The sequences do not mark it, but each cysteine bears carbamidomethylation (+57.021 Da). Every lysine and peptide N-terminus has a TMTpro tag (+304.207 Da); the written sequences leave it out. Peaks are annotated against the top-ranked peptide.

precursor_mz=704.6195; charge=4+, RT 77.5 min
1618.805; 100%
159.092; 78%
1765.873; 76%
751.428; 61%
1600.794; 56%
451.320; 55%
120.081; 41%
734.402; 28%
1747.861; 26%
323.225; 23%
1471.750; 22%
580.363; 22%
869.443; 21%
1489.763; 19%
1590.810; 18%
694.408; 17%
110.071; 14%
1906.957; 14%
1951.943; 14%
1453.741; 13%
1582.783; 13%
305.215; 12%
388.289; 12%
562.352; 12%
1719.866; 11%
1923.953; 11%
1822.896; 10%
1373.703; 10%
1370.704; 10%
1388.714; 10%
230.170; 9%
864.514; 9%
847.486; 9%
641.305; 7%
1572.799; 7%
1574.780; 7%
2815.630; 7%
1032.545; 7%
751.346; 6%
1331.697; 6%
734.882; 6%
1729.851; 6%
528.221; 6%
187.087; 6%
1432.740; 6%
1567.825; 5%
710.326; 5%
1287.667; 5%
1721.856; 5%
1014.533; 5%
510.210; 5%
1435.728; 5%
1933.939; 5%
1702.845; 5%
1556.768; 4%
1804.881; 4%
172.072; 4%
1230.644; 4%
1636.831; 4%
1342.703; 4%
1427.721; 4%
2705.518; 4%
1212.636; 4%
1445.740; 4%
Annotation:
* 451.320 = y1 +K
* 580.363 = y2 +E
* 694.408 = y3 +N
* 751.428 = y4 +G
* 864.514 = y5 +L
* 1032.545 = b7
* 1230.644 = b9 +PT
* 1287.667 = b10 +G
* 1388.714 = b11 +T
* 1489.763 = b12 +T
* 1618.805 = b13 +E
* 1765.873 = b14 +F
* 1951.943 = b15 +W
* 562.352 = y2-H2O
* 734.402 = y4-NH3
* 847.486 = y5-NH3
* 1014.533 = b7-H2O
* 1212.636 = b9-H2O
* 1370.704 = b11-H2O
* 1471.750 = b12-H2O
* 1600.794 = b13-H2O
* 1747.861 = b14-H2O
* 1933.939 = b15-H2O
* 1590.810 = a13
* 1923.953 = a15
* 172.072 = internal GN
* 110.071 = imm. H
* 120.081 = imm. F
* 159.092 = imm. W
* 305.215 = cleaved tag
Best hit: EGFGHLSPTGTTEFWLGNEK, near certain, 99%
Modified residues: only the fixed ones; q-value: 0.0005; Protein: Fibrinogen gamma chain (Fgg, P02680); Protein positions: 239-258; Taxon: Rattus norvegicus; Observed mass: 2814.449 Da

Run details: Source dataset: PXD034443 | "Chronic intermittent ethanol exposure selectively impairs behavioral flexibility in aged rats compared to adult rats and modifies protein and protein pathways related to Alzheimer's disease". The sample derives from Rattus norvegicus. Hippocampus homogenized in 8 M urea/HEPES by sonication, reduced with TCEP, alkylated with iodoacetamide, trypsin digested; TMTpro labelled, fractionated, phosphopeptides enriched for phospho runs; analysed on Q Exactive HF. Recorded for this sample: material: hippocampus; time: young adult (8 weeks old at start); tmt mix: ethanol gavage and water gavage rats; fraction: 5. The peptides come from proteins digested with trypsin. The mass spectrometer was Q Exactive HF.